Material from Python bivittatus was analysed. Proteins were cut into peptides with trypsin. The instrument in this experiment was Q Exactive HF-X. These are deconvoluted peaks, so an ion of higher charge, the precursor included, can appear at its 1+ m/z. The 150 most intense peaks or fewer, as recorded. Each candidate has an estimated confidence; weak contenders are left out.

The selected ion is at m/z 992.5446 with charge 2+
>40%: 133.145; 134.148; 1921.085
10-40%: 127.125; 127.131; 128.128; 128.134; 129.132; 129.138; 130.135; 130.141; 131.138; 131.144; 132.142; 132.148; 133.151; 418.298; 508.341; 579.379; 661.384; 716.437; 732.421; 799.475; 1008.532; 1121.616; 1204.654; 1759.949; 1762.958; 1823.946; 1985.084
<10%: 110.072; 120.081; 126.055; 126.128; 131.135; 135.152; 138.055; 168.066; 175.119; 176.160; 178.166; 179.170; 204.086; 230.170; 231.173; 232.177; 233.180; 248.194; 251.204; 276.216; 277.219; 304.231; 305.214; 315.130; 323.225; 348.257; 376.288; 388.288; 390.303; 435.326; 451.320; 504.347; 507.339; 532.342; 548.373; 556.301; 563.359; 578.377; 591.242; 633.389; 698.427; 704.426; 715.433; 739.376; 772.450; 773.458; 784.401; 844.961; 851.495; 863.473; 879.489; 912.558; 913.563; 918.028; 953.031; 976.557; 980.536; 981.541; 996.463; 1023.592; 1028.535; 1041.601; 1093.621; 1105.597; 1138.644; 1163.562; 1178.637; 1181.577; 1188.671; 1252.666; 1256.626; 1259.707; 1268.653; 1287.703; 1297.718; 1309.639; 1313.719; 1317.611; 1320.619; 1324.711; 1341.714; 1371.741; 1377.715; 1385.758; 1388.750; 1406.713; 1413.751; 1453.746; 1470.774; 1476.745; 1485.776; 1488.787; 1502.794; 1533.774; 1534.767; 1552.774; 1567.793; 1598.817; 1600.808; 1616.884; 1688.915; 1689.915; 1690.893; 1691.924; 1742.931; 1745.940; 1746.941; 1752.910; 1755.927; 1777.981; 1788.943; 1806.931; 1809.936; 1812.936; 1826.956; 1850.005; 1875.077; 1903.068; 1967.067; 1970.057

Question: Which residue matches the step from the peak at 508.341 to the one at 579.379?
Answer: Observed 71.038, residue mass 71.037, matched to alanine (A).

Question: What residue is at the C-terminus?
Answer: Lysine (K).

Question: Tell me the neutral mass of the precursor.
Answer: 1983.075 Da, calculated as (m/z − 1.00728) × 2.

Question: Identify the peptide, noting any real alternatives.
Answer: [TMTpro]-INEAFELM[Oxidation]HAGK[TMTpro]
Posterior probability: 0.99
Other possibilities: none close

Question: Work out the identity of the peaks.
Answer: 451.32 y1; 508.34 y2; 579.38 y3; 716.44 y4; 863.47 y5; 976.56 y6; 1105.60 y7; 1252.67 y8; 418.30 b1; 532.34 b2; 661.38 b3; 732.42 b4; 879.49 b5; 1008.53 b6; 1121.62 b7; 1268.65 b8; 1476.75 b10; 1533.77 b11; 698.43 y4-18; 799.48 y5-64; 912.56 y6-64; 1041.60 y7-64; 1188.67 y8-64; 1259.71 y9-64; 1388.75 y10-64; 1502.79 y11-64; 1204.65 b8-64; 1341.71 b9-64; 390.30 a1; 504.35 a2; 633.39 a3; 704.43 a4; 851.50 a5; 980.54 a6; 1093.62 a7; 315.13 internal-NEA; 110.07 immonium H; 120.08 immonium F; 305.21 cleaved tag; 126.13 reporter ion; 127.13 reporter ion; 127.13 reporter ion; 128.13 reporter ion; 128.13 reporter ion; 129.13 reporter ion; 129.14 reporter ion; 130.14 reporter ion; 130.14 reporter ion; 131.14 reporter ion; 131.14 reporter ion; 131.14 reporter ion; 132.14 reporter ion; 132.15 reporter ion; 133.15 reporter ion; 133.15 reporter ion; 134.15 reporter ion; 135.15 reporter ion

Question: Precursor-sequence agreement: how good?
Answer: The theoretical value, m/z 992.5445, yields a relative error of +0.1 ppm.